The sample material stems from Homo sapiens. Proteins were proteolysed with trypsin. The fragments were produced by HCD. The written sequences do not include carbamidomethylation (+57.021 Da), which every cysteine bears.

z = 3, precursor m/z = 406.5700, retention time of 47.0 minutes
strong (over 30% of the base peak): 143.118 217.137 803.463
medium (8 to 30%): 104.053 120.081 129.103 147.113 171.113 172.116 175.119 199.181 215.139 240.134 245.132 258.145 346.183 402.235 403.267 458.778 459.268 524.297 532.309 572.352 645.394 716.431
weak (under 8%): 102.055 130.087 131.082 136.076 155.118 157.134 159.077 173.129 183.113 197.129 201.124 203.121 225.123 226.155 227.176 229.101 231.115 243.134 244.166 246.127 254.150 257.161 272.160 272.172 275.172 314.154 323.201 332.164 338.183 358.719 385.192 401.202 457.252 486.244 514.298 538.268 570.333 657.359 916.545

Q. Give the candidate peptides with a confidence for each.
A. {"AVMISAIEKQK": "99%"}

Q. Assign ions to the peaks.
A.
ion	m/z
y(1)	147.113
y(2)	275.172
y(3)	403.267
y(4)	532.309
y(5)	645.394
y(5)(2+)	323.201
y(6)	716.431
y(6)(2+)	358.719
y(7)	803.463
y(7)(2+)	402.235
y(8)	916.545
y(8)(2+)	458.778
y(9)(2+)	524.297
b(2)	171.113
y(1)-18	129.103
y(1)-17	130.087
y(2)-18	257.161
y(2)-17	258.145
y(4)-18	514.298
a(2)	143.118
SA-28 internal	131.082
SA internal	159.077
IS-28 internal	173.129
IS-18 internal	183.113
IS internal	201.124
VM-28 internal	203.121
IE-28 internal	215.139
MI-28 internal	217.137
IE-18 internal	225.123
VM internal	231.115
IE internal	243.134
MI internal	245.132
ISA-18 internal	254.150
ISA internal	272.160
MIS-18 internal	314.154
MIS internal	332.164
SAIE internal	401.202
Imm-E	102.055
Imm-M	104.053

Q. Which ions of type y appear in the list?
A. y1, y2, y3, y4, y5, y6, y7, y8 and y9.

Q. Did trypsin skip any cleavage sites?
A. The count is 1, after K9.